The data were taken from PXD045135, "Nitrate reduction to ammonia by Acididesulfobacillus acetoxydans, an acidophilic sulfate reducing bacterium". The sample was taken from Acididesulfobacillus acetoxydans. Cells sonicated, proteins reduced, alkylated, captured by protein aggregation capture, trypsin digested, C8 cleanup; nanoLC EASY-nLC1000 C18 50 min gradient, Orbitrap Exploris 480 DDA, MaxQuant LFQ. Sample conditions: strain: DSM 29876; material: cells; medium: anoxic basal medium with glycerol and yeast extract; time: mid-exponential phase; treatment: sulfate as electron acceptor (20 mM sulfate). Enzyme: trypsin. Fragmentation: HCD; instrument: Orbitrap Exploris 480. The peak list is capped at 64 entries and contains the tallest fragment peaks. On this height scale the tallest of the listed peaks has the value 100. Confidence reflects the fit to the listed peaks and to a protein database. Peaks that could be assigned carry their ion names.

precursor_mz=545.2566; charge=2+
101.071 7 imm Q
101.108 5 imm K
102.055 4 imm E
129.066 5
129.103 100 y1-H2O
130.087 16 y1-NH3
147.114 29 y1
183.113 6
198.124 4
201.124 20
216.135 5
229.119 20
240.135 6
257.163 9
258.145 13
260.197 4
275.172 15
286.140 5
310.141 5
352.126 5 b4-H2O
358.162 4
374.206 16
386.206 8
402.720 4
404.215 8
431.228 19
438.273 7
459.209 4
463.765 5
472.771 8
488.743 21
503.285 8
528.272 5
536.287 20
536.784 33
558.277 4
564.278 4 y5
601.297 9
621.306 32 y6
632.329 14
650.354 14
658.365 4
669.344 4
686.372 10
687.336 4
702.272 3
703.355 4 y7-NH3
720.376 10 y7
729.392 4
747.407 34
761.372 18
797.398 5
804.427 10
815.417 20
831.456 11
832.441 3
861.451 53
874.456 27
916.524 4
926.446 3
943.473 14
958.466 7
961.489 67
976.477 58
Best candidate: (pyro)-ENGSVGGQMTK
Estimated probability: 40%
Other contenders: anything else, probability 60%